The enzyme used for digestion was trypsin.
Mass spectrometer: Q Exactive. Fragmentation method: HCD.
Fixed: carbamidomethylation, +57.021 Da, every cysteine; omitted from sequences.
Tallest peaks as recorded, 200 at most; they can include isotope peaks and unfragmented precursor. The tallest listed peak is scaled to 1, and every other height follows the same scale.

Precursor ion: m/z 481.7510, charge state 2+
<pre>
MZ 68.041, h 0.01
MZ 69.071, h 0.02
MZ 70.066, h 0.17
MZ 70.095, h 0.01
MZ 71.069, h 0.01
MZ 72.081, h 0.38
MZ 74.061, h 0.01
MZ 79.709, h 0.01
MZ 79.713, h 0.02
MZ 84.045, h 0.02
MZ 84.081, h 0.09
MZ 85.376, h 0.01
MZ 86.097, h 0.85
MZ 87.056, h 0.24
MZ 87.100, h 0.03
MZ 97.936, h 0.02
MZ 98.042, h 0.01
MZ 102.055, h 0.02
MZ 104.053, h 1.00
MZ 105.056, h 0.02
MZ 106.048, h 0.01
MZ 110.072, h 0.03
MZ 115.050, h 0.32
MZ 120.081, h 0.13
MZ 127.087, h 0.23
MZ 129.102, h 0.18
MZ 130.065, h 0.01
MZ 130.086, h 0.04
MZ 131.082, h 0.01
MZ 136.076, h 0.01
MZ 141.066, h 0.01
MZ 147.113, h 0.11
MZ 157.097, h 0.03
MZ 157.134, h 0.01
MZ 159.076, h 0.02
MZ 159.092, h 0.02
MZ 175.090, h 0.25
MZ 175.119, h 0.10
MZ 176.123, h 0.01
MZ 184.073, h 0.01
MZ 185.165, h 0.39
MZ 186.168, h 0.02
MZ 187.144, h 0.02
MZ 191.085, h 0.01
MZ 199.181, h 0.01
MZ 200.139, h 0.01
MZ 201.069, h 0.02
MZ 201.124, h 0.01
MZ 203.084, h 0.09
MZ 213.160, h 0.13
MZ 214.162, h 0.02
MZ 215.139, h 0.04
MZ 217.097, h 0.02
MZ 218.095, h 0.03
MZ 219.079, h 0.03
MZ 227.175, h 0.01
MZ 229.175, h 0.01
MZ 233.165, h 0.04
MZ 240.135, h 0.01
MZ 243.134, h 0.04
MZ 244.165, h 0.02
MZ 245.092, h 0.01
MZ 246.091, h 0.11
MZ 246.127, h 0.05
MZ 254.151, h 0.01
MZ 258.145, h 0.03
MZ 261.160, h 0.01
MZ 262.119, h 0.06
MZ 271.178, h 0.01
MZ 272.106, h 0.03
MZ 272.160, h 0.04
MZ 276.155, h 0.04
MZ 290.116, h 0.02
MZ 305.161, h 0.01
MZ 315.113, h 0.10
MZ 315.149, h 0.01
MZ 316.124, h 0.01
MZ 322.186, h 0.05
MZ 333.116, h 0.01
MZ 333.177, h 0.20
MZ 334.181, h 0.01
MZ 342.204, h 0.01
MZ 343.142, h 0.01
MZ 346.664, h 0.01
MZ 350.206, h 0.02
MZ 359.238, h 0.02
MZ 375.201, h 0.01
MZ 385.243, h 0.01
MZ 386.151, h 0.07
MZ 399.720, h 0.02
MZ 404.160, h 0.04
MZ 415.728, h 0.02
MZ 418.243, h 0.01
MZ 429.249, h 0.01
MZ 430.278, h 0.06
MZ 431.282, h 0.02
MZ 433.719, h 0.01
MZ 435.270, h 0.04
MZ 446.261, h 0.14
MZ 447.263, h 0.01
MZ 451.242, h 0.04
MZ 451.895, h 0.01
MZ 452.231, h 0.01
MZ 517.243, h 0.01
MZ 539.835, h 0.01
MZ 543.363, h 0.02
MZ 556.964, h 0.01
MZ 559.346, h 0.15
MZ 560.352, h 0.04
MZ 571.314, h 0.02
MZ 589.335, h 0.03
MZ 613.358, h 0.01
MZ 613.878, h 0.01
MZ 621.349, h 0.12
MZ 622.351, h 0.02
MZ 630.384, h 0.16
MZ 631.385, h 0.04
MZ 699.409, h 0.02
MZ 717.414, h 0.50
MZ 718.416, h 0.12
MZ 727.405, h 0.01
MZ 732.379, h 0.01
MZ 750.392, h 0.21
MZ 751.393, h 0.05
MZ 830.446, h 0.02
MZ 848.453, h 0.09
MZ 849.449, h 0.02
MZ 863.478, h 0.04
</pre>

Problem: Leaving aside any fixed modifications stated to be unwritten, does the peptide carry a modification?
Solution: Yes. Mods: carbamylation on the N-terminus.

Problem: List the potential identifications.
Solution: [+43.0058]-AMSALLGEK (prob. 85%)

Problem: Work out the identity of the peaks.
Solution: y1 (147.113), y2 (276.155), y3 (333.177), y4 (446.261), y5 (559.346), y6 (630.384), y7 (717.414), y8 (848.453), b1 (115.050), b2 (246.091), b4 (404.160), b5 (517.243), y1-H2O (129.102), y1-NH3 (130.086), y2-H2O (258.145), y6-NH3 (613.358), y7-H2O (699.409), y7-H2O^2 (350.206), y8-H2O (830.446), y8-H2O^2 (415.728), b3-H2O (315.113), b4-H2O (386.151), a1 (87.056), a2 (218.095), internal SA-CO (131.082), internal SA-H2O (141.066), internal SA (159.076), internal MS-CO (191.085), internal LL-CO (199.181), internal MS-H2O (201.069), internal MS (219.079), internal LL (227.175), internal SAL-H2O (254.151), internal MSA-H2O (272.106), internal SAL (272.160), internal MSA (290.116), internal SALL (385.243), imm(E-H2O) (84.045), imm(K-NH3) (84.081), imm(L/I) (86.097), imm(E) (102.055), imm(M) (104.053), imm(L/I) M+1 (87.100), imm(M) M+1 (105.056), y3 M+1 (334.181), y4 M+1 (447.263), y5 M+1 (560.352), y6 M+1 (631.385), y7 M+1 (718.416), y8 M+1 (849.449)

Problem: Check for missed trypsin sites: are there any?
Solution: Missed cleavages: none.